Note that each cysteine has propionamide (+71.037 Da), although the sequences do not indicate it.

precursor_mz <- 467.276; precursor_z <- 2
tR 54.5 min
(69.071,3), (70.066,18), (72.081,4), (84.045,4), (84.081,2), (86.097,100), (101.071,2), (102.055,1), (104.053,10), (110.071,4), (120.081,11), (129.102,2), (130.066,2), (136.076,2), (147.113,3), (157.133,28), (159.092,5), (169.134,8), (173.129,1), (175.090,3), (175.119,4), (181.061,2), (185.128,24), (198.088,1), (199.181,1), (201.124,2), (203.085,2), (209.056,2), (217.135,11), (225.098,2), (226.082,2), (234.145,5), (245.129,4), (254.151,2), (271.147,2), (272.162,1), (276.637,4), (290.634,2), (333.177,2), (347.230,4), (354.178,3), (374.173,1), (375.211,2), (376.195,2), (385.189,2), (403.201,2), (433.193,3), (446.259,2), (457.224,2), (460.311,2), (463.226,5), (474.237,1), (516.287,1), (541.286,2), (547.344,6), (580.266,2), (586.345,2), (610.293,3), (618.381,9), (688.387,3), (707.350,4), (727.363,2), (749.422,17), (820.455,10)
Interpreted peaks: y1 +K (147.113), y2 +S (234.145), y3 +L (347.230), y4 +L (460.311), y5 +S (547.344), y6 +A (618.381), y7 +M (749.422), y7^2 (375.211), y8 +A (820.455), b2 +IA (185.128), b5 +MAS (474.237), y1-18 (129.102), a2 (157.133), int SL-28 (173.129), int AM-28 (175.090), int SL (201.124), int AM (203.085), int ASL-18 (254.151), int ASL (272.162), int MASL (403.201), K-17 immonium (84.081), L/I immonium (86.097), M immonium (104.053)
Ranked matches:
1. IAMASLLSK (confident)
Elemental formula: C41H76N10O12S | Calculated mass: 932.5365 Da | Intensity explained: 63% | Residues the ladder does not order: none
Apparently also in the isolation window: HSHAFLPFSGGSR/3 at m/z 467.23, with y1 (175.119), b2 (225.098), y4 (376.195), b4 (433.193), y5 (463.226), b5 (580.266), y6 (610.293), y7 (707.350)

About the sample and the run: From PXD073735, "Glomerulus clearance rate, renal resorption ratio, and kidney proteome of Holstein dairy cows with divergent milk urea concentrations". The material is from Bos taurus. Recorded for this sample: strain: German Holstein; material: kidney cortex and medulla; medium: total mixed ration, 15% crude protein. Digestion protease: trypsin. The instrument in this experiment was Q Exactive HF.